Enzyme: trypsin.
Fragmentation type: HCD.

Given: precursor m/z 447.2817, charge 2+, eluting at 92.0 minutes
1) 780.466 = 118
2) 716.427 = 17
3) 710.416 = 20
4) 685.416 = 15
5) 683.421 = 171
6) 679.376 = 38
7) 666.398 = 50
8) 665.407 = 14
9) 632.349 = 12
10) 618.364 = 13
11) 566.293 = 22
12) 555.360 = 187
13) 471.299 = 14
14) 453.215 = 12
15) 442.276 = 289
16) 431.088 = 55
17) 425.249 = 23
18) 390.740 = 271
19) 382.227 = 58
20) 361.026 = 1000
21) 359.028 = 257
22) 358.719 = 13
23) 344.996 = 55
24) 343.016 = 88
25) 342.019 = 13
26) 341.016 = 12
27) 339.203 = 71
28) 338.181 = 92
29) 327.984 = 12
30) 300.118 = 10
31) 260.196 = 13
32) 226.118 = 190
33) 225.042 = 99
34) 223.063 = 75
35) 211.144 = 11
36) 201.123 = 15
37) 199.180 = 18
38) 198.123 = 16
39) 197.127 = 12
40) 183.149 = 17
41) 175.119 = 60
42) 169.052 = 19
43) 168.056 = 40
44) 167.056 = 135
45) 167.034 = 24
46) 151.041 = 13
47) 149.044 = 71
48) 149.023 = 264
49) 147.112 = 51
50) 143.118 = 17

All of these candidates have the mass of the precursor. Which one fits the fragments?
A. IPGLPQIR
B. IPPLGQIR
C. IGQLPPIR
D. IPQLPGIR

D - IPQLPGIR. Counting the matched b and y ions gives 5 for A, 5 for B, 3 for C and 8 for D.

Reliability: very strong
Explained peaks: {"y1": 175.119, "a2": 183.149, "b2": 211.144, "b3": 339.203, "y7-NH3²⁺": 382.227, "y7²⁺": 390.740, "y4-NH3": 425.249, "y4": 442.276, "y5": 555.360, "y6-NH3": 666.398, "y6": 683.421, "y7": 780.466}